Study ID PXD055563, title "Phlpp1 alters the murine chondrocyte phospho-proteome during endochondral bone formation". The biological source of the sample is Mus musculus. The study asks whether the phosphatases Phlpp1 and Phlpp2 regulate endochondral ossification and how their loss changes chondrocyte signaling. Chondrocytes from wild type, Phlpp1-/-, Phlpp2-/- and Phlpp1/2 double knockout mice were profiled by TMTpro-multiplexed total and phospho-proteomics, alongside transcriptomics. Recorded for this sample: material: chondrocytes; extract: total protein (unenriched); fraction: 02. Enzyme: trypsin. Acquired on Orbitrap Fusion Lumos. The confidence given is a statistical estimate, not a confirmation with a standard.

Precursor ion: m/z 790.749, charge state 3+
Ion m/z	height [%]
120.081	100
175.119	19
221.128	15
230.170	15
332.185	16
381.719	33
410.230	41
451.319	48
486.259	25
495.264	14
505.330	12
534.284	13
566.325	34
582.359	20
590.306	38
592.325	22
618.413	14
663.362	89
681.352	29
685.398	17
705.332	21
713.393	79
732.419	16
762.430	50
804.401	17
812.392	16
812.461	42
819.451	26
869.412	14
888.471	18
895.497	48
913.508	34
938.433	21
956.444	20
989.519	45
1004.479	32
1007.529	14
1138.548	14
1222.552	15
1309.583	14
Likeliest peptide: (tmtpro)-NDFMGSLSFGVSELMK(tmtpro)
Chance of being right: 90%
Monoisotopic mass: 2369.2256 Da | Backbone bonds with an ion: 7 of 15 | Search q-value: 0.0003 | Source protein: Protein kinase C alpha type (Prkca, P20444) | Protein positions: 253-268 | Observed mass: 2369.225 Da
Annotation: 451.319 y(1); 582.359 y(2); 534.284 b(2); 681.352 b(3); 812.392 b(4); 869.412 b(5); 956.444 b(6); 938.433 b(6)-18; 1138.548 b(8)-18; 120.081 imm(F)